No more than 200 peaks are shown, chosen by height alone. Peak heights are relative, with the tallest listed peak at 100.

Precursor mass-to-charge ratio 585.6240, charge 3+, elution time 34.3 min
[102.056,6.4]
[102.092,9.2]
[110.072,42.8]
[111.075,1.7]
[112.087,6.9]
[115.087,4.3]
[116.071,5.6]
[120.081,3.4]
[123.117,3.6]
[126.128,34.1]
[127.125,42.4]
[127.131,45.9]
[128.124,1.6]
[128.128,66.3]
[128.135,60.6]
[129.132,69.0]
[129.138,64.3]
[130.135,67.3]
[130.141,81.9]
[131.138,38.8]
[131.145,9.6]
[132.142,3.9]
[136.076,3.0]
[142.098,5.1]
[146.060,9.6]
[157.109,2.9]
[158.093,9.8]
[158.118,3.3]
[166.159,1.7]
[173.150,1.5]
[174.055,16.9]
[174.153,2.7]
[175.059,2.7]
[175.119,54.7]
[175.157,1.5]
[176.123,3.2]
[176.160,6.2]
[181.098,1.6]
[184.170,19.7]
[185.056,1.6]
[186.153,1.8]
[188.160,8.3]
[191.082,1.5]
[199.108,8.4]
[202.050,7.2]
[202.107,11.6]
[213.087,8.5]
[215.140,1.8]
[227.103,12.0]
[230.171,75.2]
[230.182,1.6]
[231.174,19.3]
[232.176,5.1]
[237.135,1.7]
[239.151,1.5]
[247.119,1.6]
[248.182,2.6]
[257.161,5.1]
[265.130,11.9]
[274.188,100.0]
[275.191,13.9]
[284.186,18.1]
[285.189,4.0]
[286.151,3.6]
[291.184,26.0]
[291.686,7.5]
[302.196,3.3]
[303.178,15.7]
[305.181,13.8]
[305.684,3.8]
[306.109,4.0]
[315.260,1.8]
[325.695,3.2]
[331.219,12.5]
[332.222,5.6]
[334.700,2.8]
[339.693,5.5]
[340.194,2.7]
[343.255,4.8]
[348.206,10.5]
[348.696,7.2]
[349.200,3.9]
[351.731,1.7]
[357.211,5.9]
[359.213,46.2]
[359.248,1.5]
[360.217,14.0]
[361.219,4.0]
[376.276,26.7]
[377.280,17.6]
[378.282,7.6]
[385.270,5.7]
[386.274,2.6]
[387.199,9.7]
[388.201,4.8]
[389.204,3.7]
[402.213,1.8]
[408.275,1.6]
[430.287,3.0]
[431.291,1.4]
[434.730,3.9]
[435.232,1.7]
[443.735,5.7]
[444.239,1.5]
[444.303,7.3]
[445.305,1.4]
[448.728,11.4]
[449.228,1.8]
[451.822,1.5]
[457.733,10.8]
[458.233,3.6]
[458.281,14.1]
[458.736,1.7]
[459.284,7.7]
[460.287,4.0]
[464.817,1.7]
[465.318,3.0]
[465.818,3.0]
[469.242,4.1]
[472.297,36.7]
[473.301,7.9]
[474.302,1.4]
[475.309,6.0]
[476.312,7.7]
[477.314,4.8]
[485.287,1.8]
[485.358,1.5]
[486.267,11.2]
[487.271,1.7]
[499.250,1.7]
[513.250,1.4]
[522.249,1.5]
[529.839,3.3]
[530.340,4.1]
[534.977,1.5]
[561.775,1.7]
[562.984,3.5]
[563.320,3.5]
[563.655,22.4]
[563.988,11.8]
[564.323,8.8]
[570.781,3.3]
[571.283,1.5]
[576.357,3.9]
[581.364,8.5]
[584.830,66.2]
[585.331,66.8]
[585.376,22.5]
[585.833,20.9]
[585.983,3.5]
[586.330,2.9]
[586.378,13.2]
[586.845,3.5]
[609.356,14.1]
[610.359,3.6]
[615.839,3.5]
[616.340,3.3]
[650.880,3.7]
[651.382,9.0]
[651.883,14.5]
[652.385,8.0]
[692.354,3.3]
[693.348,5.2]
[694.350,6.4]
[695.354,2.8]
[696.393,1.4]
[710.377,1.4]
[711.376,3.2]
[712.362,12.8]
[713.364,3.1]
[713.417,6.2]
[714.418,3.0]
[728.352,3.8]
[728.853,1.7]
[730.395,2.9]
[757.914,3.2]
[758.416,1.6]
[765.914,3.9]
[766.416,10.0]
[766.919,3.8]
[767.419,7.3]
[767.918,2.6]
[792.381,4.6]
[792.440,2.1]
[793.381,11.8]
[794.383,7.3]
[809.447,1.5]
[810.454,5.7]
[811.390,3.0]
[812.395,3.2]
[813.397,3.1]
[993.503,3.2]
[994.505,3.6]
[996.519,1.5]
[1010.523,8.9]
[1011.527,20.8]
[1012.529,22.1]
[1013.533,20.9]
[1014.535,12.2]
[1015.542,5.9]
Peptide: [+229.1629]-ELHSW[+31.9898]EPEPDVR [0.90]
Modifications: a TMT 6/10/11-plex tag on the N-terminus and dioxidation on W5; Theoretical neutral mass: 1753.8474 Da; Precursor error: +1.6 ppm; Matched intensity: 56%; Protein: Protein HGH1 homolog (Hgh1, Q8C3I8)
Ions assigned:
m/z 274.188: y2
m/z 130.141: tag reporter
m/z 230.171: whole tag
m/z 129.132: tag reporter
m/z 130.135: tag reporter
m/z 128.128: tag reporter
m/z 129.138: tag reporter
m/z 128.135: tag reporter
m/z 175.119: y1
m/z 359.213: b1
m/z 127.131: tag reporter
m/z 110.072: imm(H)
m/z 127.125: tag reporter
m/z 131.138: tag reporter
m/z 472.297: b2
m/z 126.128: tag reporter
m/z 231.174: whole tag isotope
m/z 609.356: b3
m/z 360.217: b1 isotope
m/z 275.191: y2 isotope
m/z 305.181: b3++
m/z 712.362: y6
m/z 331.219: a1
m/z 448.728: b5-H2O++
m/z 486.267: y4
m/z 457.733: b5++
m/z 158.093: y1-NH3
m/z 131.145: tag reporter
m/z 581.364: a3
m/z 473.301: b2 isotope
m/z 444.303: a2
m/z 348.696: b4++
m/z 112.087: imm(R-NH3)
m/z 694.350: y6-H2O
m/z 102.056: imm(E)
m/z 332.222: a1 isotope
m/z 339.693: b4-H2O++
m/z 257.161: y2-NH3
m/z 232.176: whole tag 2nd isotope
m/z 469.242: y4-NH3
m/z 361.219: b1 2nd isotope
m/z 132.142: tag reporter isotope
m/z 349.200: b4++ isotope
m/z 305.684: b3++ isotope
m/z 458.233: b5++ isotope
m/z 610.359: b3 isotope
m/z 570.781: b7++
m/z 176.123: y1 isotope
m/z 713.364: y6 isotope
m/z 157.109: y1-H2O
m/z 695.354: y6-H2O isotope
m/z 340.194: b4-H2O++ isotope
m/z 449.228: b5-H2O++ isotope
m/z 487.271: y4 isotope
m/z 458.736: b5++ 2nd isotope
m/z 111.075: imm(H) isotope
m/z 561.775: b7-H2O++
m/z 128.124: tag reporter
m/z 571.283: b7++ isotope
m/z 522.249: b6++
m/z 474.302: b2 2nd isotope
m/z 513.250: b6-H2O++
m/z 445.305: a2 isotope
m/z 696.393: b4

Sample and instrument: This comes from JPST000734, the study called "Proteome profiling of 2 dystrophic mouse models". Organism(s): Mus musculus. Recorded for this sample: strain: C57BL/6 background; material: tibialis anterior muscle; health: mixed: healthy and Duchenne muscular dystrophy models; time: 16 weeks of age; multiplexed genotypes: wild type, mdx, mdx52 (3 mice each); fraction: IEF fraction 39. Cleaved with trypsin. Tandem mass spectra were obtained on Q Exactive by means of HCD fragmentation.